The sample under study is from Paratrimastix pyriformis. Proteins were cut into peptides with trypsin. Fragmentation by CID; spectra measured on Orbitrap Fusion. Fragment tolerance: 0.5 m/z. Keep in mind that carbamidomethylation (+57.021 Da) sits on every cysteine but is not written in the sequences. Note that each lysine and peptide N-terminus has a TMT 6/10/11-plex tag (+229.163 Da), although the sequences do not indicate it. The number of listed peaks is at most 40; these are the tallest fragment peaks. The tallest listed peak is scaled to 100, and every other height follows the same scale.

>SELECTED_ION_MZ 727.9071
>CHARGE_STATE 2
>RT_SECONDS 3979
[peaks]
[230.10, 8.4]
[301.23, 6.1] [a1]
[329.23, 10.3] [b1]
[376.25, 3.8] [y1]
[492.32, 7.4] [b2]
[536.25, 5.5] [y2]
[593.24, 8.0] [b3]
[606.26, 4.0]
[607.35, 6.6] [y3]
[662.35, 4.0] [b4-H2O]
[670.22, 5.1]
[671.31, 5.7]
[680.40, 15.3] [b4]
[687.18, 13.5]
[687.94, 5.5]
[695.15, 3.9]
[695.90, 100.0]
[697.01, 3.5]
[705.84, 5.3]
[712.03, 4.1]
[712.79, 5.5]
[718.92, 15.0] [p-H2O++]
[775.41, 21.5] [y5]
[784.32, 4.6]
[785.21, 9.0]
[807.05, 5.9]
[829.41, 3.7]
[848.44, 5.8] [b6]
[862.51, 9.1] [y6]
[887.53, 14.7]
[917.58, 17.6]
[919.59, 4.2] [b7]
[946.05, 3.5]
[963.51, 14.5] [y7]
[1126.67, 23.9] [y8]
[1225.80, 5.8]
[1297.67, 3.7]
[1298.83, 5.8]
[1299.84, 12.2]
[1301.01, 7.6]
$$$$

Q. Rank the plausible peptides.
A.
1. VYTSPAACK | 0.99

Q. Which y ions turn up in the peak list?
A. y1, y2, y3, y5, y6, y7 and y8.

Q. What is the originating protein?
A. tRNA (guanine(26)-N(2))-dimethyltransferase (PAPYR_1774, A0ABQ8UWD1), residues 272 to 280.

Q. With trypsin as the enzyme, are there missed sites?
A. Missed sites: 0.

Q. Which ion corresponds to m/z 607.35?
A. At m/z 607.35: y3, corresponding to the last 3 residues (ACK), charge 1+.